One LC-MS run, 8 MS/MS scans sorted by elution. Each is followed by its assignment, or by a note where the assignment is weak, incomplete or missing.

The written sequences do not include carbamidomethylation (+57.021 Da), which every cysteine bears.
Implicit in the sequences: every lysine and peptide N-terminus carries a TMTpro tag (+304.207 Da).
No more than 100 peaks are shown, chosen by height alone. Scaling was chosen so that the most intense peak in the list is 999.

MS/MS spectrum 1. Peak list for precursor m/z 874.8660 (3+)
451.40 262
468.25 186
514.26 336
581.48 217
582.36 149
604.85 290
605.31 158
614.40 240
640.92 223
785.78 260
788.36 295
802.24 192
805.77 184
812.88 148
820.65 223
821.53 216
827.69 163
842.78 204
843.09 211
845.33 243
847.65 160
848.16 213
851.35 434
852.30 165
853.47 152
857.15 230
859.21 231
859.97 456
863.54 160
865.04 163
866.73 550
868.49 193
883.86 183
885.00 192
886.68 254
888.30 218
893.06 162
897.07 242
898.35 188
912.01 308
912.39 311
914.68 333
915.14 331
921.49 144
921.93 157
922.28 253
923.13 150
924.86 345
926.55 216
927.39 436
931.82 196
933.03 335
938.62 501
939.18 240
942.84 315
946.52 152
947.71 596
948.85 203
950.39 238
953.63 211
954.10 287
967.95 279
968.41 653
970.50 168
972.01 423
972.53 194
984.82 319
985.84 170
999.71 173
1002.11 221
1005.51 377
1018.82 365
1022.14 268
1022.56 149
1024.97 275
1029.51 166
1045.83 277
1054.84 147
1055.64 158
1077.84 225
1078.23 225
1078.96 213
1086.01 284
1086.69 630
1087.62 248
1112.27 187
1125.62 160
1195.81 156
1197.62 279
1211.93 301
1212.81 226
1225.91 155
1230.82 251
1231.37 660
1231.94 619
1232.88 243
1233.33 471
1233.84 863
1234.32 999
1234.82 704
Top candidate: no confident match

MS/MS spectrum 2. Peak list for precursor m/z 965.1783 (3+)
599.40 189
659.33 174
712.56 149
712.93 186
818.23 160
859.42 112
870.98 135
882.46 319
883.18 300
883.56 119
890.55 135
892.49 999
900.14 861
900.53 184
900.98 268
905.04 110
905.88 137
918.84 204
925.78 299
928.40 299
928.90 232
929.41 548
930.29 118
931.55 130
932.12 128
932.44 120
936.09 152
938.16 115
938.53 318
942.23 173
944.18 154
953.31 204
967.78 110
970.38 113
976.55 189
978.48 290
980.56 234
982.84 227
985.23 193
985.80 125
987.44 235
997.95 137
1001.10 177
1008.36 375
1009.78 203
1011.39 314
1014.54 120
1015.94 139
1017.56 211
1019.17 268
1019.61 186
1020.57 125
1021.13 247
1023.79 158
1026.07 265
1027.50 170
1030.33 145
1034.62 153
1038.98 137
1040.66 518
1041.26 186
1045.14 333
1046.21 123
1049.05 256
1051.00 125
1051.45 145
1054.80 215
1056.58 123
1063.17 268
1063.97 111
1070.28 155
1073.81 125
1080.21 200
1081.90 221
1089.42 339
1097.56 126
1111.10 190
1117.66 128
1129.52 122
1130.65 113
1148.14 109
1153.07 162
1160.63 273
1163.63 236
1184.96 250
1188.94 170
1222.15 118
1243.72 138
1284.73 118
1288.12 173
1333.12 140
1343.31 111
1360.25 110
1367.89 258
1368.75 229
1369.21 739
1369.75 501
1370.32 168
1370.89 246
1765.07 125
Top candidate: unknown

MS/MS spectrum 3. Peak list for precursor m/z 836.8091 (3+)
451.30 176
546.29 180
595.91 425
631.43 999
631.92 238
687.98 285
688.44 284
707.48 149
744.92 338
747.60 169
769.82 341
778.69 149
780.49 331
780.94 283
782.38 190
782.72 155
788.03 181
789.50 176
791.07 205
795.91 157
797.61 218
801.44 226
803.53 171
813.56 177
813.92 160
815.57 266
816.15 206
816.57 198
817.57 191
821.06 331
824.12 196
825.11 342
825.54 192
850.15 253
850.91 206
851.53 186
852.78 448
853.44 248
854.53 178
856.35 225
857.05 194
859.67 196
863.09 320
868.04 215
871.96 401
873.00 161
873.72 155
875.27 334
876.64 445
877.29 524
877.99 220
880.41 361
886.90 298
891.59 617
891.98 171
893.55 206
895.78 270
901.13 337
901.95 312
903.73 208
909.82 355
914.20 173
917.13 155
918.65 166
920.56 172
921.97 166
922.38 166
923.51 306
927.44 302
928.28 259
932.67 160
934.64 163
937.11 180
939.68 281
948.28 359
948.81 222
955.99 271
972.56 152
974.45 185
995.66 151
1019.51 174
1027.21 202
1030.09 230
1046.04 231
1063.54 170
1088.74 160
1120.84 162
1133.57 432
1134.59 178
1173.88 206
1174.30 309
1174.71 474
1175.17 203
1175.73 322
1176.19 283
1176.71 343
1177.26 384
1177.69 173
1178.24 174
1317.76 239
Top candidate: KGPISVAINAFGMQFYR with an M+1 precursor
ID confidence: high
Fragment ions: 595.91 b6^2+, 631.43 b7^2+, 687.98 b8^2+, 744.92 b9^2+, 780.49 b10^2+, 801.44 y6, 891.59 b3, 948.28 b13^2+ or y7, 1019.51 y8, 1133.57 y9, 1134.59 y9 13C, 1317.76 y11

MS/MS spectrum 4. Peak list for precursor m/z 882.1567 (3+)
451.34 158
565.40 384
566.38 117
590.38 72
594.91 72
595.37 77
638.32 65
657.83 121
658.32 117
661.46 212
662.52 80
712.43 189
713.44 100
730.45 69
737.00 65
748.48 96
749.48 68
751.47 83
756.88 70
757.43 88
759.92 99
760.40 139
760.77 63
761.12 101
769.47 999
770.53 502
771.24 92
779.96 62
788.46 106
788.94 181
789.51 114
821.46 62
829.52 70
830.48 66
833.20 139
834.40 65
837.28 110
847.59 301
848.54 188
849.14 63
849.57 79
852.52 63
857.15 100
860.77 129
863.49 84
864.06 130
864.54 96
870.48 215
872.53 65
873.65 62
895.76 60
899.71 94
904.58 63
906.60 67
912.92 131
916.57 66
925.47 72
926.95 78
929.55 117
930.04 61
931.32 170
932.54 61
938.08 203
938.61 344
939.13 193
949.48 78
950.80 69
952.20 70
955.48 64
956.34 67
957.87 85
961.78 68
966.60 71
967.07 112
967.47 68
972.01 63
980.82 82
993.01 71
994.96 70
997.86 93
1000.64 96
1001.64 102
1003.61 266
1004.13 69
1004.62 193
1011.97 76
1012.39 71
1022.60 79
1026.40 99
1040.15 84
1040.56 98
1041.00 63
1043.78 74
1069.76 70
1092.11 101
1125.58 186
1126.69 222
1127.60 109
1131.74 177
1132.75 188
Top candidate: LTAASVGVQGSGWGWLGFNK with an M+1 precursor
ID confidence: fairly high
Fragment ions: 451.34 y1, 565.40 y2, 566.38 y2 13C, 590.38 b3, 594.91 b10^2+, 661.46 b4, 662.52 b4 13C, 712.43 y3, 713.44 y3 13C, 730.45 b5-18, 748.48 b5, 756.88 y11^2+, 759.92 b13^2+, 769.47 y4, 770.53 y4 13C, 788.46 b14^2+, 829.52 b6-18, 847.59 b6, 848.54 b6 13C, 864.54 y5-18, 870.48 y13^2+, 904.58 b7, 938.08 b16^2+, 1003.61 b8, 1040.15 b18^2+, 1125.58 y7, 1131.74 b9

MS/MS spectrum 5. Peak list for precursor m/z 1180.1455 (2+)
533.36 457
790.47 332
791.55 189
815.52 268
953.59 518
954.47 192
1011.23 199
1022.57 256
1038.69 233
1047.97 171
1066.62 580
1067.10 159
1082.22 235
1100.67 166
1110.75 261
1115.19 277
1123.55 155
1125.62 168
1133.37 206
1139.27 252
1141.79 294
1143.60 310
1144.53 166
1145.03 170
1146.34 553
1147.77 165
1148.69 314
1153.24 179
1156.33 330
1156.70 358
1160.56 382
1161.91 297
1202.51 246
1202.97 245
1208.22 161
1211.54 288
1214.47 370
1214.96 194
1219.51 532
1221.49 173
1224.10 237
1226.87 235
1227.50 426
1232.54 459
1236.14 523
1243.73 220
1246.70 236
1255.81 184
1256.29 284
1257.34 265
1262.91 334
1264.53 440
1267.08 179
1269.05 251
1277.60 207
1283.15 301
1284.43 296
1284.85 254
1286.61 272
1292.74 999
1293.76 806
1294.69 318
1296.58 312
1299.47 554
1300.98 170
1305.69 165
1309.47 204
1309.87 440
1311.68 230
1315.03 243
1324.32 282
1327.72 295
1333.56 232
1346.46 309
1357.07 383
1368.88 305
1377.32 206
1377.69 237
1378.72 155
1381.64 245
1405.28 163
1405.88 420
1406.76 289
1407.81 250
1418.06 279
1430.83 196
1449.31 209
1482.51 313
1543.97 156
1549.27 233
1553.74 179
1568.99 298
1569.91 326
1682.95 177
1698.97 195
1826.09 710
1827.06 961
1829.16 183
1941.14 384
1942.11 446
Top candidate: IDSGLYLGSGYLTAIQNLR with an M+1 precursor
ID confidence: low
Alternatives: IDSGLYLGSGYLTAIQ[Deamidated]NLR (very low); IDSGLYLGSGYLTAIQN[Deamidated]LR (very low)
Fragment ions (first sequence): 533.36 b2, 790.47 b5, 791.55 b5 13C, 815.52 y7, 953.59 b6, 954.47 b6 13C, 1038.69 a7, 1066.62 b7, 1123.55 b8, 1148.69 y10, 1292.74 y12, 1293.76 y12 13C, 1405.88 y13, 1406.76 y13 13C, 1430.83 b11, 1543.97 b12, 1568.99 y14, 1569.91 y14 13C, 1826.09 y17, 1827.06 y17 13C, 1829.16 b15, 1941.14 y18, 1942.11 y18 13C

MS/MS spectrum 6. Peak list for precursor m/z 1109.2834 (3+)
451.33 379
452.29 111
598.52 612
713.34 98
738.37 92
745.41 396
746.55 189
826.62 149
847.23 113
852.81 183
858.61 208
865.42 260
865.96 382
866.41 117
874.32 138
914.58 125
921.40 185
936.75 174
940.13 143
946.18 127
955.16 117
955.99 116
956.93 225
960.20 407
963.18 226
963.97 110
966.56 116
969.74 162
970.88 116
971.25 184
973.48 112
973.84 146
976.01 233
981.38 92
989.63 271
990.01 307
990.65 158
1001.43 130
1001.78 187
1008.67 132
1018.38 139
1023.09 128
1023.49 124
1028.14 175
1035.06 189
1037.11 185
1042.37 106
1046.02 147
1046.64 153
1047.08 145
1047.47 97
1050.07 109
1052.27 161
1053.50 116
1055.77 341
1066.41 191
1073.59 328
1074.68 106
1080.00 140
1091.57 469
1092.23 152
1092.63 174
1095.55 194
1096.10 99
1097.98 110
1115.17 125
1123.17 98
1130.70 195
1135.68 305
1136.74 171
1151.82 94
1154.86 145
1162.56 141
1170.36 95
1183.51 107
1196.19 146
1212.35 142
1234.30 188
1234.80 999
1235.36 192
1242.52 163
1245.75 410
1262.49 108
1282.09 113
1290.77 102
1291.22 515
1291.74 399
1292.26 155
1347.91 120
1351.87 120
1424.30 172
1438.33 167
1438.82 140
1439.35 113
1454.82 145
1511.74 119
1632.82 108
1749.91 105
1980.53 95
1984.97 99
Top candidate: ITDLIEDLDSQTVMVLVNYIFFK with an M+1 precursor
ID confidence: medium
Alternatives: ITDLIEDLDSQ[Deamidated]TVMVLVNYIFFK (very low)
Fragment ions (first sequence): 451.33 y1, 452.29 y1 13C, 598.52 y2, 745.41 y3, 746.55 y3 13C, 858.61 y4, 940.13 b14^2+, 989.63 b6, 990.01 b15^2+, 1037.11 b16-18^2+, 1135.68 y6, 1136.74 y6 13C, 1234.30 b19^2+, 1234.80 y7, 1290.77 b20^2+, 1347.91 y8

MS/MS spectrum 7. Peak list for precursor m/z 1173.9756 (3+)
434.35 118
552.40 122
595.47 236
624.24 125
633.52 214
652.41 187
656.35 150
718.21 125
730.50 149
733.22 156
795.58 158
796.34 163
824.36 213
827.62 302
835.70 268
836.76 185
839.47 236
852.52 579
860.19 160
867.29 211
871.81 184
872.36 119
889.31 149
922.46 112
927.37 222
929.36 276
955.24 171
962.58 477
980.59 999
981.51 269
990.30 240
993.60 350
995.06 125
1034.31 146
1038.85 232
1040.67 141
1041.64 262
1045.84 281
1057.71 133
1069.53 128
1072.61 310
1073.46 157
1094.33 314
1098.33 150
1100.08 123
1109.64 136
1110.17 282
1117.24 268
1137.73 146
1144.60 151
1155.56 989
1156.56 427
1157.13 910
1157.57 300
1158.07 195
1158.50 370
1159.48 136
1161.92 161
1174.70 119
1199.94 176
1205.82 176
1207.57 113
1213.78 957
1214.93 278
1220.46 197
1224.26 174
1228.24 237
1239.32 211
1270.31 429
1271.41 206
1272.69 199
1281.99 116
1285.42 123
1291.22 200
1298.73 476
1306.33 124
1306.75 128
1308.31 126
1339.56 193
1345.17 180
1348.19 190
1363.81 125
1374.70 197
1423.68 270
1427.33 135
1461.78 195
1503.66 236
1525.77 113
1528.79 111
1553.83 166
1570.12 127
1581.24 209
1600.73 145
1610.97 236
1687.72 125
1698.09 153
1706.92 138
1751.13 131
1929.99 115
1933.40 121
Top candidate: AETNMAFSPFSIASLLTQVLLGAGENTK with an M+1 precursor
ID confidence: low
Alternatives: AETNMAFSPFSIASLLTQVLLGAGEN[Deamidated]TK (very low)
A deamidated peptide is hard to tell from a heavier isotope of the unmodified one.
Fragment ions (first sequence): 434.35 y1-17, 552.40 y2, 795.58 y4, 852.52 y5, 922.46 b6, 962.58 y7-18, 980.59 y7, 981.51 y7 13C, 1069.53 b7, 1157.13 b19^2+, 1213.78 b20^2+, 1270.31 b21^2+, 1298.73 b22^2+, 1427.33 b25^2+, 1600.73 b12

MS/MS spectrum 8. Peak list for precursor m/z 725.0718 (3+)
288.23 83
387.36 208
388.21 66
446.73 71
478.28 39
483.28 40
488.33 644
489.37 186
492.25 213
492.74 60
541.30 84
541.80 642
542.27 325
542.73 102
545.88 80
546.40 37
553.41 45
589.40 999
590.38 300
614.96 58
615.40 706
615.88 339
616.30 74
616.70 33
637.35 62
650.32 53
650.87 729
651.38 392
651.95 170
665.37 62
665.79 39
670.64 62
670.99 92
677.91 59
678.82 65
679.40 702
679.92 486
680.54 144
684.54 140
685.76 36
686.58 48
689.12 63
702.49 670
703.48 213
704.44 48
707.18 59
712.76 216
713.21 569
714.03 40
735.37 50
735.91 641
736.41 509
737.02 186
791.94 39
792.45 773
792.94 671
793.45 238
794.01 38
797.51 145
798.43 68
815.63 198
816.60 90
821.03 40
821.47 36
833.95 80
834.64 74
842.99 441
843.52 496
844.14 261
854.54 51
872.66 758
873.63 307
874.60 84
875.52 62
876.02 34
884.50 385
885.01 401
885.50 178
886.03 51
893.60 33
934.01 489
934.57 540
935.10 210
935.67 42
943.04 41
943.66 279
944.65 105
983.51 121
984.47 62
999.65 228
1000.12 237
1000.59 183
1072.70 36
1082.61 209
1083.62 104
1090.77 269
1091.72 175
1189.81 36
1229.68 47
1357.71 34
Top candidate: FGQCWVFAGILTTVLR with an M+1 precursor
ID confidence: high
Fragment ions: 288.23 y2, 387.36 y3, 388.21 y3 13C, 488.33 y4, 489.37 y4 13C, 545.88 y10^2+, 589.40 y5, 590.38 y5 13C, 637.35 b3, 650.87 b8^2+, 679.40 b9^2+, 684.54 y6-18, 702.49 y6, 703.48 y6 13C, 735.91 b10^2+, 792.45 b11^2+, 797.51 b4 or y7-18, 815.63 y7, 816.60 y7 13C, 842.99 b12^2+, 872.66 y8, 873.63 y8 13C, 884.50 b13-18^2+, 893.60 b13^2+, 934.01 b14-18^2+, 943.04 b14^2+, 943.66 y9, 944.65 y9 13C, 983.51 b5, 984.47 b5 13C, 999.65 b15^2+, 1072.70 y10-18, 1082.61 b6, 1083.62 b6 13C, 1090.77 y10, 1091.72 y10 13C, 1189.81 y11, 1229.68 b7, 1357.71 b9

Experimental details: In terms of species, the sample is from Macaca mulatta. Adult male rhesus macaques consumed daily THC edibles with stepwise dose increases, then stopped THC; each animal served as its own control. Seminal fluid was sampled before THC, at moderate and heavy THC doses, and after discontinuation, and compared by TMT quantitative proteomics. The sample: run type: fraction series; material: seminal fluid; mixed conditions: pre-THC, moderate THC, heavy THC and post-discontinuation samples plus pooled reference. The enzyme used for digestion was trypsin. The peptides were measured on Orbitrap Fusion. Expect fragment mass errors of up to 0.5 m/z.